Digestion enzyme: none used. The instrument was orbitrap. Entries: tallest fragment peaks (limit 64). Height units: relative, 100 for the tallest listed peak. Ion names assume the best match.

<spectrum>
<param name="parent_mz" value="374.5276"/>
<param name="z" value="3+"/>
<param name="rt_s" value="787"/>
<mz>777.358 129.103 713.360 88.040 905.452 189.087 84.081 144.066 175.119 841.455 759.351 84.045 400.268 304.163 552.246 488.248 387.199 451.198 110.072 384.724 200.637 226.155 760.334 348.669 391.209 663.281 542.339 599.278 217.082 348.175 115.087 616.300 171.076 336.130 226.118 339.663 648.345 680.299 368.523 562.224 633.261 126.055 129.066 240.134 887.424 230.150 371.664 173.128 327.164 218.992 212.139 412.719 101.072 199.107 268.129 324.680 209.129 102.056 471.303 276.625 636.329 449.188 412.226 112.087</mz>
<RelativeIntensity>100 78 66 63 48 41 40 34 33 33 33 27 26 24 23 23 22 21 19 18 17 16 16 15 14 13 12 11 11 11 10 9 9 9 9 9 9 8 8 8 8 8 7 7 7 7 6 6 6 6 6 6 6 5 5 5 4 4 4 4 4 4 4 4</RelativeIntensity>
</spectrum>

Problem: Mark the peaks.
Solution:
y1+	175.119
y3+	400.268
y3++	200.637
y4+	471.303
y5+	542.339
y7++	384.724
b2+	217.082
b4+	451.198
y9-NH3++	488.248
b3-H2O+	336.130
b5-H2O+	562.224
b6-H2O+	633.261
a1+	102.056
a2+	189.087
p-H2O+++	368.523
AAP internal	240.134
immonium E-H2O	84.045
immonium K-NH3	84.081
immonium H	110.072
immonium R-NH3	112.087

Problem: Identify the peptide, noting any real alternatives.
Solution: ESHPEAAPKR (99%)

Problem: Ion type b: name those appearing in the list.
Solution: b2 and b4.

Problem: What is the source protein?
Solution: Disks large-associated protein 4 (DLGAP4, Q9Y2H0), residues 653 to 662.

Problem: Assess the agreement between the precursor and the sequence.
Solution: The error is -1.4 ppm, given a calculated m/z of 374.5281.

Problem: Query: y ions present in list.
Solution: y1, y3, y4, y5 and y7.